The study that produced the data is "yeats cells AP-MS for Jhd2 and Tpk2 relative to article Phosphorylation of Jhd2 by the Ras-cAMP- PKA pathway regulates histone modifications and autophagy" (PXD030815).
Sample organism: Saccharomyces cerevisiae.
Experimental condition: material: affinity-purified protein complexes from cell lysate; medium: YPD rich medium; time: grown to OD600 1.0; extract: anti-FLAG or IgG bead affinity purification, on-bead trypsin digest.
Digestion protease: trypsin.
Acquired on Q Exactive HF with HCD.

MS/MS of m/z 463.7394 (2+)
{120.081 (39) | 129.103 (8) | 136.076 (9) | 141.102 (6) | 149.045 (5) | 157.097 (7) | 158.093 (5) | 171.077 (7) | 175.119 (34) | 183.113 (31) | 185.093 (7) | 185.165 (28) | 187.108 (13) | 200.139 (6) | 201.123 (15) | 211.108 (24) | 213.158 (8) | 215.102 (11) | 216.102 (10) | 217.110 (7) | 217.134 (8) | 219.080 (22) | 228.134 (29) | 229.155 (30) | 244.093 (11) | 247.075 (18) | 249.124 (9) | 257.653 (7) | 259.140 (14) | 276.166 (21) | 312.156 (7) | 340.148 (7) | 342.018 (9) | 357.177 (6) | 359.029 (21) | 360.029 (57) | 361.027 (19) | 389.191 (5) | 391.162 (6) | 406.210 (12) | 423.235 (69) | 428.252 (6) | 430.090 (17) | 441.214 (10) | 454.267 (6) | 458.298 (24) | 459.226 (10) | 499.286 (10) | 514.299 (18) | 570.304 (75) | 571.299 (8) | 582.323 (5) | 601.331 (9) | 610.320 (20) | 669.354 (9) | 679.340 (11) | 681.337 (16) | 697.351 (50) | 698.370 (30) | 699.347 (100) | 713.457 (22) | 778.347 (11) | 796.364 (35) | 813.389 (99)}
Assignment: LNEFFTR
Match confidence: 0.99
Modified residues: none; Elemental formula: C43H63N11O12; Calculated monoisotopic mass: 925.4658 Da; Precursor error: -1.6 ppm; Matched intensity: 49%; Cleavages seen: 6 of 6; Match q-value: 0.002; Source protein: Small ribosomal subunit protein uS3 (RPS3, P05750); Termini: one end was not made by the enzyme
Matched peaks: 175.119 -> y1 +R, 276.166 -> y2 +T, 423.235 -> y3 +F, 570.304 -> y4 +F, 699.347 -> y5 +E, 813.389 -> y6 +N, 228.134 -> b2 +LN, 357.177 -> b3 +E, 158.093 -> y1-NH3, 259.140 -> y2-NH3, 406.210 -> y3-NH3, 681.337 -> y5-H2O, 796.364 -> y6-NH3, 211.108 -> b2-NH3, 340.148 -> b3-NH3, 200.139 -> a2, 244.093 -> int. NE, 249.124 -> int. FT, 391.162 -> int. NEF, 120.081 -> imm F